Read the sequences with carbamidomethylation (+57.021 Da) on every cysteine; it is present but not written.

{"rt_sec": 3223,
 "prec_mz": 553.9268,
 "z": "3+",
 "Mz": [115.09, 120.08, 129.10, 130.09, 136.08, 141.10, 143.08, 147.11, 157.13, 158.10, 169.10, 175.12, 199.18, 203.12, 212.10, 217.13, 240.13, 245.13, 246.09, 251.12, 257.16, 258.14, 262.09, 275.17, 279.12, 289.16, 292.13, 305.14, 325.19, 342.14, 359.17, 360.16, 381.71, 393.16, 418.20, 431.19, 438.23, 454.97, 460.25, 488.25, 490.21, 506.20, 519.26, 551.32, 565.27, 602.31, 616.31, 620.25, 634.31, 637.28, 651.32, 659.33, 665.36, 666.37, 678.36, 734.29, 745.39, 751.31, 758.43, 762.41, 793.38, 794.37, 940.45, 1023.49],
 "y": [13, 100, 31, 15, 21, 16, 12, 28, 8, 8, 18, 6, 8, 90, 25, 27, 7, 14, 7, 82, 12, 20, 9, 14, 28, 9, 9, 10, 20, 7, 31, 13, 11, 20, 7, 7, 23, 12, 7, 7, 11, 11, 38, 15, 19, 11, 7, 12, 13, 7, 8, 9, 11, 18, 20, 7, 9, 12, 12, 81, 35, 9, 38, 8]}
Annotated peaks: y1 +K (147.11), y2 +Q (275.17), y3 +Y (438.23), y4 +L (551.32), y5 +N (665.36), y6 +P (762.41), y6²⁺ (381.71), y8 +NM(ox) (1023.49), y10²⁺ +PF (634.31), b2 +FM (279.12), b3 +N (393.16), b4 +P (490.21), b5 +F (637.28), b6 +N (751.31), y1-H2O (129.10), y1-NH3 (130.09), y2-H2O (257.16), y2-NH3 (258.14), y6-NH3 (745.39), y10-CH4SO²⁺ (602.31), b5-NH3 (620.25), b6-NH3 (734.29), a2 (251.12), internal NP (212.10), internal PF-CO (217.13), internal PF (245.13), internal MN (246.09), internal NM(ox) (262.09), internal YQ (292.13), internal PNL (325.19), internal NPF (359.17), internal PNLY (488.25), internal PFNM(ox) (506.20), internal NLYQ (519.26), internal PNLYQ (616.31), imm F (120.08), imm Y (136.08)
Call: FMNPFNM(ox)PNLYQK
Reliability: near certain
PTMs: oxidation on M7 | Monoisotopic mass: 1658.7585 Da | Error: +0.0 ppm | Share of listed intensity explained: 65% | Cleavages seen: 11 of 12 | Source protein: Stress-induced-phosphoprotein 1 (STIP1, P31948) | Protein positions: 124-136 | Protein's organism: Homo sapiens | Neutral mass: 1658.759 Da | Residues the ladder does not order: F1-M2

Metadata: Derived from Homo sapiens. Peptides were generated by digestion with trypsin. Ion dissociation was performed by HCD.